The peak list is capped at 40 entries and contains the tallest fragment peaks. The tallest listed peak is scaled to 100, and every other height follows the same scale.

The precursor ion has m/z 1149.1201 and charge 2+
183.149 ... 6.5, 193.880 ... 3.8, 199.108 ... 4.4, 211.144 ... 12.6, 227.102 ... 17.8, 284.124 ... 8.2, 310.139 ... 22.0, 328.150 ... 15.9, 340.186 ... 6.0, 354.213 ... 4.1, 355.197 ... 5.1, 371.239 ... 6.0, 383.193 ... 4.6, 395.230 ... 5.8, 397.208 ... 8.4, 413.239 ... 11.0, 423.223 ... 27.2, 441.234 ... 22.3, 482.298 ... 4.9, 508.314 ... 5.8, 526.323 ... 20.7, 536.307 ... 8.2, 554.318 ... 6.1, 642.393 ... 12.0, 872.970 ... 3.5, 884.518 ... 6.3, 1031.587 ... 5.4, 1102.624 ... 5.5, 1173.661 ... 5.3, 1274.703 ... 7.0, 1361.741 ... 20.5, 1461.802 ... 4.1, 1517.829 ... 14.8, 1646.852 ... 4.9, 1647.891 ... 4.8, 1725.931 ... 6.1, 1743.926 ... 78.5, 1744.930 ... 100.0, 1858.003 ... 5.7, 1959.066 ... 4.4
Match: LPETLPEGVSTAAFLEGTLPVR (almost certain)
Elemental formula: C104H169N25O33; Precursor error: -2.5 ppm; Intensity explained: 89%; Organism: Chlorobaculum tepidum
Explained peaks: a2 183.149 | int PE-28 199.108 | b2 211.144 | int PE 227.102 | int PEG 284.124 | int PET-18 310.139 | int PET 328.150 | b3 340.186 | y3-17 354.213 | y3 371.239 | int PEGV 383.193 | int LPEG 397.208 | a4 413.239 | b4-18 423.223 | b4 441.234 | a5 526.323 | b5-18 536.307 | b5 554.318 | y6 642.393 | y8 884.518 | y9 1031.587 | y10 1102.624 | y11 1173.661 | y12 1274.703 | y13 1361.741 | y15 1517.829 | y17 1743.926 | y17 isotope 1744.930

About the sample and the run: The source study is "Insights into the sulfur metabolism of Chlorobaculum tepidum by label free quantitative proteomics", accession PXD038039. Origin (species): Chlorobaculum tepidum TLS. Sample conditions: material: whole cell lysate; time: 20 hours post incubation. Protein digestion was performed with trypsin. The spectra were recorded with HCD fragmentation.